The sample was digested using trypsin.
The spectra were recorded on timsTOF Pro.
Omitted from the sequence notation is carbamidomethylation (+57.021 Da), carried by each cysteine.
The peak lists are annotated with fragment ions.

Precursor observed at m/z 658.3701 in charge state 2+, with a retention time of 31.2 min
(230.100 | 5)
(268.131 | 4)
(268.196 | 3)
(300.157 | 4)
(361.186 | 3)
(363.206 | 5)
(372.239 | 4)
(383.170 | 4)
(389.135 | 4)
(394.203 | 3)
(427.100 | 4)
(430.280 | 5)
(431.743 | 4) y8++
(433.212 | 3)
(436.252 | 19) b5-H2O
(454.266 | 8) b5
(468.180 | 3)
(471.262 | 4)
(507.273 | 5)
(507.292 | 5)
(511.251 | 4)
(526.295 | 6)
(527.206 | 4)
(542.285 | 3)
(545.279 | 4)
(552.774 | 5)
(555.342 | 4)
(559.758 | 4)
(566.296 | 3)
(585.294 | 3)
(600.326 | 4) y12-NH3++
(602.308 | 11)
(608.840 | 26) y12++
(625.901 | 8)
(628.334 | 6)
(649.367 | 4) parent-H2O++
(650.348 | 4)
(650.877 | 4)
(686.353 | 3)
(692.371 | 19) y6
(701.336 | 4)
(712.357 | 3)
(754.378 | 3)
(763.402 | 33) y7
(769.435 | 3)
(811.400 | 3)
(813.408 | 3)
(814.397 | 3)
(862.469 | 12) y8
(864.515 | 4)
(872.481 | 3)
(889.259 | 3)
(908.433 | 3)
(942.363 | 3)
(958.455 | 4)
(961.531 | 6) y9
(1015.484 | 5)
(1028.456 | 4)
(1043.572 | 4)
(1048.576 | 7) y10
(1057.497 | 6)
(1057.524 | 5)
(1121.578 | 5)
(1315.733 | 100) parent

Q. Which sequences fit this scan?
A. VPASVVASYAPVR - very strong

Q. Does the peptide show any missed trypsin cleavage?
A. Zero.

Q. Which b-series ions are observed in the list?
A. b5.